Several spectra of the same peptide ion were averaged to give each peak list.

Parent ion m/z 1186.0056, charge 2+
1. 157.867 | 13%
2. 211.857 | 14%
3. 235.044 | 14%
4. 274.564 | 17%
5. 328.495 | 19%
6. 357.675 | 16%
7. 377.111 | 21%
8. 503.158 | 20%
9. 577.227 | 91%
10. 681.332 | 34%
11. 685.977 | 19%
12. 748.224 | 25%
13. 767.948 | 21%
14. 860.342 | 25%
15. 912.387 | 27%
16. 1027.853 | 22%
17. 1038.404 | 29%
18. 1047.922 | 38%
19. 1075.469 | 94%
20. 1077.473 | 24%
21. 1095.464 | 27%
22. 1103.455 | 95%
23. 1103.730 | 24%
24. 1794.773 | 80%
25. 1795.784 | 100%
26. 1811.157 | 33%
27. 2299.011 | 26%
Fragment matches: 681.332 -> y5, 912.387 -> y7 +C[Carbamidomethyl]A, 1075.469 -> y8 +Y, 1794.773 -> y15, 577.227 -> b5, 860.342 -> b8 +PAD, 1103.455 -> b19^2+, 1038.404 -> b18-17^2+, 377.111 -> internal-NM[Oxidation]D, 1795.784 -> y15 iso1
Peptide: VTNM[Oxidation]DPADTATYYC[Carbamidomethyl]ARDMIF (fairly confident, 90%)
Modifications: oxidation on M4 and carbamidomethylation on C14 | Calculated monoisotopic mass: 2369.9967 Da | Share of listed intensity explained: 62% | Backbone bonds with an ion: 6 of 19

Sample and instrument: The data were collected using HCD fragmentation.